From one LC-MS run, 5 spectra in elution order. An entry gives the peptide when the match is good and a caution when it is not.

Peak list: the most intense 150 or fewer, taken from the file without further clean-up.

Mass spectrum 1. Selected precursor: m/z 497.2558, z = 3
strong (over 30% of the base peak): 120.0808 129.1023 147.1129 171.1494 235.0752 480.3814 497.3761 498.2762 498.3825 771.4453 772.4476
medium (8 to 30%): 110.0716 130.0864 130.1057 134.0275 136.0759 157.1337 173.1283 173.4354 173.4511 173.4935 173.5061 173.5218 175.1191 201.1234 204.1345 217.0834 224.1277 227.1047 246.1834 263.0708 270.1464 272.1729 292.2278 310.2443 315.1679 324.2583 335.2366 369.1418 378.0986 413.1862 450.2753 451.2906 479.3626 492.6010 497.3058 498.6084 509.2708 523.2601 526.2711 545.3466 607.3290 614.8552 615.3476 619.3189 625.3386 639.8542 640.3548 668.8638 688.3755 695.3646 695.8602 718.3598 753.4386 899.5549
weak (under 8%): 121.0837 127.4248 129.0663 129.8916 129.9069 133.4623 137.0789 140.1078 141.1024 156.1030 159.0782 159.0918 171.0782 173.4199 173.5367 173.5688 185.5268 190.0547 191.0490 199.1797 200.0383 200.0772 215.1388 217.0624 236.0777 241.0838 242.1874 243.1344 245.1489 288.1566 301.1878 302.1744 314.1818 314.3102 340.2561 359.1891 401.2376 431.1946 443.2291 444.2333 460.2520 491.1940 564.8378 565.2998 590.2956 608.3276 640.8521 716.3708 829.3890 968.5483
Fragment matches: none made
Proposed peptide: none found

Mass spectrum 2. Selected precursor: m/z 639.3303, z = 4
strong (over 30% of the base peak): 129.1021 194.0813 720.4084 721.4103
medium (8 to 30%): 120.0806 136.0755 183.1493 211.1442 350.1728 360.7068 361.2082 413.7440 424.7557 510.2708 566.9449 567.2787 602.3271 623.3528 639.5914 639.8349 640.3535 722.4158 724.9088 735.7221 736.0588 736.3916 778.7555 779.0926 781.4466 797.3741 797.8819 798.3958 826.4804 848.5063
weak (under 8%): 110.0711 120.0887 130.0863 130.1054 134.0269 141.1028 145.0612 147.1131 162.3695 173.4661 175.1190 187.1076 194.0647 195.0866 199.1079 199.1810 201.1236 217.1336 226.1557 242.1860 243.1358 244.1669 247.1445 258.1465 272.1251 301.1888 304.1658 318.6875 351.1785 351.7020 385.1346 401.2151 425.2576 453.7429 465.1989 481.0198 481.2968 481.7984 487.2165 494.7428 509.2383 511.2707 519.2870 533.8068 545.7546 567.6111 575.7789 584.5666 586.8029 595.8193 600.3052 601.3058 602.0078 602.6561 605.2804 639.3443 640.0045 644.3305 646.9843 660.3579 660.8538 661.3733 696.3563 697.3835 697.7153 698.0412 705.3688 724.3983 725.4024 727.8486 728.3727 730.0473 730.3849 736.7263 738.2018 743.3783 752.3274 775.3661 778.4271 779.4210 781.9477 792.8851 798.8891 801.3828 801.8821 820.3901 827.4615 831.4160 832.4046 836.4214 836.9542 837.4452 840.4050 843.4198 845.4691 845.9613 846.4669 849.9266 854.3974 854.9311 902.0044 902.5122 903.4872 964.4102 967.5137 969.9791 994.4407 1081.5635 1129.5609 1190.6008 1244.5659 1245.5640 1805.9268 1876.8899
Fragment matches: 120.0806: imm. F, 136.0755: imm. Y, 175.1190: y1, 350.1728: b2, 351.1785: b2 M+1, 351.7020: y6-H2O(2+), 360.7068: y6(2+), 361.2082: y6(2+) M+1, 424.7557: y7(2+), 425.2576: y7(2+) M+1, 465.1989: b3, 481.2968: y8(2+), 481.7984: y8(2+) M+1, 487.2165: KEND internal, 510.2708: y4, 511.2707: y4 M+1, 545.7546: b9-NH3(2+), 623.3528: y5, 660.3579: y11(2+), 660.8538: y11(2+) M+1, 697.3835: y18(3+), 697.7153: y18(3+) M+1, 720.4084: y6, 721.4103: y6 M+1, 722.4158: y6 M+2, 724.3983: y12(2+), 735.7221: y19(3+), 736.0588: y19(3+) M+1, 736.3916: y19(3+) M+2, 736.7263: y19(3+) M+3, 752.3274: b6, 797.3741: b13(2+), 797.8819: b13(2+) M+1, 836.9542: y14-NH3(2+), 845.4691: y14(2+), 848.5063: y7, 902.0044: y15(2+), 902.5122: y15(2+) M+1, 994.4407: b8, 1190.6008: b20(2+)
Proposed peptide: YK(cm)DGTELELKENDIKPLTSFR
Confidence: 0.75
Next best: other 0.25

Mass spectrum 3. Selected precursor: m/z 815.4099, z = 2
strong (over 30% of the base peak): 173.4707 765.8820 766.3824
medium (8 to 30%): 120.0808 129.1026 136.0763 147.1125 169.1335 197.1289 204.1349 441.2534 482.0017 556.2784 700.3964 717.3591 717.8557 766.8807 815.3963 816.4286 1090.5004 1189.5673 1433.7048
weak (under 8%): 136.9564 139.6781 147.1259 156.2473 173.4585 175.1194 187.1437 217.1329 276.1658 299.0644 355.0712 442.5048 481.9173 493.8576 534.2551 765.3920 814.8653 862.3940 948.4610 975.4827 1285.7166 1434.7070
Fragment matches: 120.0808: imm. F, 129.1026: y1-H2O, 147.1125: y1, 169.1335: a2, 197.1289: b2, 204.1349: y2, 276.1658: b3-H2O, 441.2534: b4, 534.2551: y5, 556.2784: PPFVD internal, 717.3591: y13(2+), 717.8557: y13(2+) M+1, 765.8820: y14(2+), 766.3824: y14(2+) M+1, 766.8807: y14(2+) M+2, 862.3940: y8, 975.4827: y9, 1090.5004: y10, 1189.5673: y11, 1433.7048: y13, 1434.7070: y13 M+1
Proposed peptide: VPPFVDLNVN(deam)SNEGK
Confidence: 0.50
Next best: VPPFVDLN(deam)VNSNEGK 0.45
The doubt is over which residue is modified.
Protein match: ATP-dependent RNA helicase DDX18 (DDX18, Q9NVP1)

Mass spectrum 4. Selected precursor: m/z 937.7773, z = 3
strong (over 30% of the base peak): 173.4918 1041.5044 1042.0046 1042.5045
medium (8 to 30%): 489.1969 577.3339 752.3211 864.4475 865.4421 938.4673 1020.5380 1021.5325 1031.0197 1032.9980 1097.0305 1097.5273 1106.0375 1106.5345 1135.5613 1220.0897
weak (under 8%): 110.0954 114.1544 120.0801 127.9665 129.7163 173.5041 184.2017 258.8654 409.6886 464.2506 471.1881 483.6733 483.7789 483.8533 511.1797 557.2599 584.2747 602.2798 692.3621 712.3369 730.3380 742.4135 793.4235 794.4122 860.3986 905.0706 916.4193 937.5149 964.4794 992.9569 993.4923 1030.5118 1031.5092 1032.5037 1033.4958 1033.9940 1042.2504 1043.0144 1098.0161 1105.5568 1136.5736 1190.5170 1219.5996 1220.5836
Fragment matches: 120.0801: imm. F, 464.2506: y4, 471.1881: b5-H2O, 489.1969: b5, 577.3339: y5, 584.2747: b6-H2O, 602.2798: b6, 692.3621: y6, 712.3369: b7-H2O, 730.3380: b7, 864.4475: y8, 1020.5380: y10, 1021.5325: y10 M+1, 1032.5037: y20-H2O(2+), 1032.9980: y20-NH3(2+), 1033.4958: y20-NH3(2+) M+1, 1033.9940: y20-NH3(2+) M+2, 1041.5044: y20(2+), 1042.0046: y20(2+) M+1, 1042.5045: y20(2+) M+2, 1043.0144: y20(2+) M+3, 1219.5996: y23(2+)
Proposed peptide: SGTQDIQPGPLFNNNADGVATDITSTR and a sodium ion in place of a proton (+21.982 Da), position not fixed by the fragments
Confidence: 0.40
Next best: other 0.60

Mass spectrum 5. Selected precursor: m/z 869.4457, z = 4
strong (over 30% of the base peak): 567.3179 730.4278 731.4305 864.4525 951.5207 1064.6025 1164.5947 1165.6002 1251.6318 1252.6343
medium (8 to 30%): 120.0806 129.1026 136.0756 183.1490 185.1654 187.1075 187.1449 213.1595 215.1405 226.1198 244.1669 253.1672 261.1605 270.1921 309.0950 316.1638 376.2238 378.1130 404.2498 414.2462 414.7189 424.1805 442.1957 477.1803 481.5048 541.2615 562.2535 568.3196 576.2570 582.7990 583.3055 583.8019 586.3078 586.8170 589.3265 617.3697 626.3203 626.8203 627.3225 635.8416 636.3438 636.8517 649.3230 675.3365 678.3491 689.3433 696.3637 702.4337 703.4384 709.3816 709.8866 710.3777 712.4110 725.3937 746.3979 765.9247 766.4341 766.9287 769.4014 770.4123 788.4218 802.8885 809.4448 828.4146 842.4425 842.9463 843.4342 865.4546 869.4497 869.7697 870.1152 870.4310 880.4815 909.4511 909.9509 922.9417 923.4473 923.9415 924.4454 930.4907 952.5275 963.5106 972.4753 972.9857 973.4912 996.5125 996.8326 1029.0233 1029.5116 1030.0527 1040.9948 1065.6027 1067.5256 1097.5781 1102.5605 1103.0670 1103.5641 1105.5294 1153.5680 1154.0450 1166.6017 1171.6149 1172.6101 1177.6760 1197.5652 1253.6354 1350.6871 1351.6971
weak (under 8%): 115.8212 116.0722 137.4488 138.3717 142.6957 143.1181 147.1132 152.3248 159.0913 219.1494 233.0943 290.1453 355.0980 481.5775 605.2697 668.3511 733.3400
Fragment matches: 120.0806: imm. F, 129.1026: y1-H2O, 136.0756: imm. Y, 147.1132: y1, 253.1672: b2-NH3, 270.1921: b2, 404.2498: y3, 414.2462: b7(2+), 442.1957: PQTD internal, 541.2615: PQTDV internal, 582.7990: y10(2+), 583.3055: y10(2+) M+1, 583.8019: y10(2+) M+2, 586.3078: b10(2+), 617.3697: y5, 626.3203: y11(2+), 626.8203: y11(2+) M+1, 627.3225: y11(2+) M+2, 635.8416: b11(2+), 636.3438: b11(2+) M+1, 702.4337: a6, 703.4384: a6 M+1, 709.3816: b12(2+), 709.8866: b12(2+) M+1, 712.4110: b6-H2O, 725.3937: y13(2+), 730.4278: b6, 731.4305: b6 M+1, 746.3979: y6, 765.9247: b13(2+), 842.4425: y15(2+), 842.9463: y15(2+) M+1, 922.9417: y16(2+), 923.4473: y16(2+) M+1, 923.9415: y16(2+) M+2, 924.4454: y16(2+) M+3, 972.4753: y17(2+), 972.9857: y17(2+) M+1, 973.4912: y17(2+) M+2, 1029.0233: y18(2+), 1067.5256: y9, 1102.5605: y19(2+), 1103.0670: y19(2+) M+1, 1103.5641: b19-NH3(2+), 1164.5947: y10, 1165.6002: y10 M+1, 1166.6017: y10 M+2, 1171.6149: b10, 1172.6101: b10 M+1, 1251.6318: y11, 1252.6343: y11 M+1, 1253.6354: y11 M+2, 1350.6871: y12, 1351.6971: y12 M+1
Proposed peptide: LRPLSYPQTDVFLVC(cm)FSVVSPSSFENVKEK with an M+1 precursor
Confidence: 0.99
Next best: none found
Chemical formula: C159H245N37O48S
Monoisotopic mass: 3472.7588 Da
Cleavages seen: 18 of 29
Protein match: Cell division control protein 42 homolog (CDC42, P60953)

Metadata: The biological material was derived from Homo sapiens. BioID proximity labelling in immortalized human podocytes with BirA-tagged RhoA, Rac1 and Cdc42 baits. Baits cover wild-type, nucleotide-free and constitutively active forms to map interactors of each nucleotide state. Experimental condition: material: immortalized podocytes, streptavidin pulldown; treatment: BioID bait Cdc42; genotype: wild type. Peptides were generated by digestion with trypsin. Measurements were performed with Orbitrap Fusion as the instrument.